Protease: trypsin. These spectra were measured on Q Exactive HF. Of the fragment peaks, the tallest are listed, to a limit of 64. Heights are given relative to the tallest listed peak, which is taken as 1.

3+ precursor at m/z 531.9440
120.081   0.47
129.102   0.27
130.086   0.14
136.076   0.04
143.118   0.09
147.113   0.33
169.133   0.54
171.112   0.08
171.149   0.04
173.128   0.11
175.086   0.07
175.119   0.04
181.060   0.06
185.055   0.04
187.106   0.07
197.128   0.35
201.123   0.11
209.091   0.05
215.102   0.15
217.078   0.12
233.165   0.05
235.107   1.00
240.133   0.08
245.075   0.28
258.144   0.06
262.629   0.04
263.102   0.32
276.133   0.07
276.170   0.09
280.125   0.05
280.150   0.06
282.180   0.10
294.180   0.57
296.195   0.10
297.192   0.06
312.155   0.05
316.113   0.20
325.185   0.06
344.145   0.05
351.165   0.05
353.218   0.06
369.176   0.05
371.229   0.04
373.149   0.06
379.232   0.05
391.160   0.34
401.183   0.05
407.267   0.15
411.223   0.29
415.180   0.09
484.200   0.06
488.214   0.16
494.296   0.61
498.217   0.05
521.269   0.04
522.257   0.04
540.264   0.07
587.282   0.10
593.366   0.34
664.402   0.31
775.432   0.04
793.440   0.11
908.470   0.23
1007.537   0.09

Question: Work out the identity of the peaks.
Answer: y1 +K (147.11) | y2 +F (294.18) | y3 +L (407.27) | y4 +S (494.30) | y5 +V (593.37) | y6 +A (664.40) | y7 +E (793.44) | y8 +D (908.47) | y9 +V (1007.54) | b2 +DF (263.10) | b3 +Q (391.16) | b4 +P (488.21) | b5 +V (587.28) | y1-H2O (129.10) | y1-NH3 (130.09) | y2-H2O (276.17) | y7-H2O (775.43) | b3-H2O (373.15) | a2 (235.11) | int. AV-CO (143.12) | int. PV-CO (169.13) | int. AV (171.11) | int. SL-CO (173.13) | int. VS (187.11) | int. PV (197.13) | int. SL (201.12) | int. VD (215.10) | int. AVS-H2O (240.13) | int. DE (245.08) | int. AVS (258.14) | int. FQ (276.13) | int. PVV (296.20) | int. DEA (316.11) | int. QPV (325.19) | int. VDE (344.15) | int. AVSL (371.23) | int. PVVD (411.22) | int. VDEA (415.18) | int. PVVDE (540.26) | immonium F (120.08)

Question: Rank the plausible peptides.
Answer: DFQPVVDEAVSLFK
Confidence: 99%

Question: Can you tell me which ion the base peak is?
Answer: At m/z 235.107: a2, corresponding to the first 2 residues (DF), charge 1+, minus CO.

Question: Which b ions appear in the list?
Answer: b2, b3, b4 and b5.

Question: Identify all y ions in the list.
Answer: y1, y2, y3, y4, y5, y6, y7, y8 and y9.

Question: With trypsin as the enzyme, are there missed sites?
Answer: No missed sites.